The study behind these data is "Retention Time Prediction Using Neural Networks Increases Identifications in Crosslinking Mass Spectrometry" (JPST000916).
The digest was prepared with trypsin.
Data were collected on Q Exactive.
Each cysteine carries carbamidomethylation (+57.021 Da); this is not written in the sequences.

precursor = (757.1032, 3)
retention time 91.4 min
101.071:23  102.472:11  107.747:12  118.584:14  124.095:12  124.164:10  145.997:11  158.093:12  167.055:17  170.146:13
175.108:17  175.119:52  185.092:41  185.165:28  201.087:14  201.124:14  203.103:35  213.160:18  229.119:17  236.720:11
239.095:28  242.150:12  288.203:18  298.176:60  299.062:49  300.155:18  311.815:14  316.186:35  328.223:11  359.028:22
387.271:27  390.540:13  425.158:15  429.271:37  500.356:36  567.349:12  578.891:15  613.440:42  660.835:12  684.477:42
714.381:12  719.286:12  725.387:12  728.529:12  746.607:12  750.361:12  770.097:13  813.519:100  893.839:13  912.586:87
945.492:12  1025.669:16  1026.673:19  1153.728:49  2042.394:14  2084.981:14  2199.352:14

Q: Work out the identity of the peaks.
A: 101.07 (Imm-Q); 158.09 (y(1)-NH3); 175.11 (a(2)); 175.12 (y(1)); 185.09 (b(2)-H2O); 185.17 (internal LV-CO); 201.09 (internal EA); 201.12 (internal VE-CO); 203.10 (b(2)); 213.16 (internal LV); 229.12 (internal VE); 242.15 (internal GAL); 288.20 (y(2)); 298.18 (b(3)-H2O); 300.16 (internal VEA); 316.19 (b(3)); 328.22 (internal TLL); 387.27 (y(3)); 429.27 (b(4)); 500.36 (y(4)); 613.44 (y(5)); 684.48 (y(6)); 714.38 (b(7)-H2O); 813.52 (y(7)); 912.59 (y(8)); 1025.67 (y(9)); 1026.67 (y(9) M+1); 1153.73 (y(11))

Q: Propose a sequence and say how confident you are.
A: TTLLMATGQQAGALVEALLVLR
Match probability: 99%

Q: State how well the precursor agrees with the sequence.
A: The error is +0.1 ppm, given a calculated m/z of 757.1031.

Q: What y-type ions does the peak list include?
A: y1, y2, y3, y4, y5, y6, y7, y8, y9 and y11.